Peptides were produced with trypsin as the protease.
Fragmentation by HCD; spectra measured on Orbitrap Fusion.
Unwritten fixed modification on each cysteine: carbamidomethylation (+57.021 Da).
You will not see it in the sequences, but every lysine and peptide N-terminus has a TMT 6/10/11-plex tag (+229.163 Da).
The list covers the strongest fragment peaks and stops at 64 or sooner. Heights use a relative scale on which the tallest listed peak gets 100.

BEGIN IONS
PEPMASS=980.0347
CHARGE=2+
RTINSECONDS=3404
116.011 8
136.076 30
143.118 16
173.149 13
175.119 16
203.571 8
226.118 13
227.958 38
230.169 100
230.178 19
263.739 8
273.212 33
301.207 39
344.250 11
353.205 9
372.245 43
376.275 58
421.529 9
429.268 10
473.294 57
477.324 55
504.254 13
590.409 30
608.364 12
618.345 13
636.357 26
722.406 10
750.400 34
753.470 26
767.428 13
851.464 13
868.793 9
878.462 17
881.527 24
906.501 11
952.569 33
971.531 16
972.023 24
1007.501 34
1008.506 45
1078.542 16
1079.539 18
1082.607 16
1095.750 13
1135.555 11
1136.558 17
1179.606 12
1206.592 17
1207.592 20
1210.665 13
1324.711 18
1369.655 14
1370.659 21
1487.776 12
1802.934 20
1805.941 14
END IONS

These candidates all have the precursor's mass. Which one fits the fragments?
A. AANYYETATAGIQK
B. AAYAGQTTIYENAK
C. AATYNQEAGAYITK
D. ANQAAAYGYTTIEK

Pick C, AATYNQEAGAYITK. Tally of matched b and y ions: 3 for A, 3 for B, 17 for C and 2 for D.

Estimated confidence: 99%
Fragment ions:
m/z 136.076: Y immonium
m/z 230.169: whole tag
m/z 273.212: a1
m/z 301.207: b1
m/z 344.250: a2
m/z 372.245: b2
m/z 376.275: y1
m/z 473.294: b3
m/z 477.324: y2
m/z 590.409: y3
m/z 608.364: a4
m/z 618.345: b4-H2O
m/z 636.357: b4
m/z 722.406: a5
m/z 750.400: b5
m/z 753.470: y4
m/z 878.462: b6
m/z 881.527: y6
m/z 952.569: y7
m/z 971.531: p-NH3^2+
m/z 1007.501: b7
m/z 1078.542: b8
m/z 1079.539: b8 13C
m/z 1135.555: b9
m/z 1206.592: b10
m/z 1207.592: b10 13C
m/z 1369.655: b11
m/z 1370.659: b11 13C